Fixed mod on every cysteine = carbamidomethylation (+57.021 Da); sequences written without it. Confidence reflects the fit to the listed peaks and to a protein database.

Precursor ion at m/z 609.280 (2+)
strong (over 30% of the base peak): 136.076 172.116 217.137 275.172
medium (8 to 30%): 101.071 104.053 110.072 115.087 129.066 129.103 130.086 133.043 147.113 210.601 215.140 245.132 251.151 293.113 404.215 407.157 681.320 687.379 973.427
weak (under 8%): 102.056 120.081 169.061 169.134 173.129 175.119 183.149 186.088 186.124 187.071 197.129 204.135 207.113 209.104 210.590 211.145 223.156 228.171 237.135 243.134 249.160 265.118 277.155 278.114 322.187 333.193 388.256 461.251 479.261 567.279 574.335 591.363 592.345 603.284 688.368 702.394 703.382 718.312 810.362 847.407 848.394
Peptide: MIYENYEAGK
Probability correct: 99%
Formula: C54H80N12O18S | Monoisotopic mass: 1216.5434 Da | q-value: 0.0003 | Measured neutral mass: 1216.545 Da
Peaks accounted for: 101.071 is internal AG-CO | 102.056 is immonium E | 104.053 is immonium M | 129.066 is internal AG | 129.103 is y1-H2O | 130.086 is y1-NH3 | 136.076 is immonium Y | 147.113 is y1 | 186.124 is y2-H2O | 204.135 is y2 | 217.137 is a2 | 245.132 is b2 | 249.160 is internal IY-CO | 265.118 is internal YE-CO | 275.172 is y3 | 277.155 is internal IY | 278.114 is internal NY | 293.113 is internal YE | 404.215 is y4 | 407.157 is internal YEN | 567.279 is y5 | 681.320 is y6 | 810.362 is y7 | 973.427 is y8

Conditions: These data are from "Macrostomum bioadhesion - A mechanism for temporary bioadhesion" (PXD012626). Organism of origin: Macrostomum lignano. Experimental condition: strain: DV1; material: tail tissue; extract: deglycosylated. The protein sample was treated with trypsin for digestion. Acquired on Q Exactive with HCD.